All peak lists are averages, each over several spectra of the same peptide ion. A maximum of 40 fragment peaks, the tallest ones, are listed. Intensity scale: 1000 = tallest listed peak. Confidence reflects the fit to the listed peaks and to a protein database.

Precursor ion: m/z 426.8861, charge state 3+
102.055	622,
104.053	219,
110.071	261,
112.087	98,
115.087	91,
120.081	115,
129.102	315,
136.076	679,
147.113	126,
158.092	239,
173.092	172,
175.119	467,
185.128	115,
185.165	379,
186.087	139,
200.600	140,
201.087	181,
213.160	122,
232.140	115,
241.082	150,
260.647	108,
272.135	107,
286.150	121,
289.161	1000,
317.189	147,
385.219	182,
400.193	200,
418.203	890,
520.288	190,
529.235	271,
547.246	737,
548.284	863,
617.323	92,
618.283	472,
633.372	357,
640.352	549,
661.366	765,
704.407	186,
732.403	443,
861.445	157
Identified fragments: 175.119 y1 +R; 232.140 y2 +G; 289.161 y3 +G; 418.203 y4 +E; 547.246 y5 +E; 618.283 y6 +A; 286.150 b2 +ER; 385.219 b3 +V; 548.284 b4 +Y; 661.366 b5 +L; 732.403 b6 +A; 861.445 b7 +E; 158.092 y1-NH3; 272.135 y3-NH3; 400.193 y4-H2O; 200.600 y4-H2O++; 529.235 y5-H2O; 102.055 a1; 520.288 a4; 633.372 a5; 704.407 a6; 173.092 AE-CO internal; 185.128 LA internal; 201.087 AE internal; 112.087 Imm-R-NH3; 136.076 Imm-Y
Best candidate: ERVYLAEEGGR, probability 99%
Calculated mass: 1277.6364 Da
Explained intensity: 78%
Protein: Protease 7 (ompT, P09169)
Position in protein: 47-57
Order taken from the database: E1-R2

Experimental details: Sample source (organism): Escherichia coli. Fragmentation = HCD.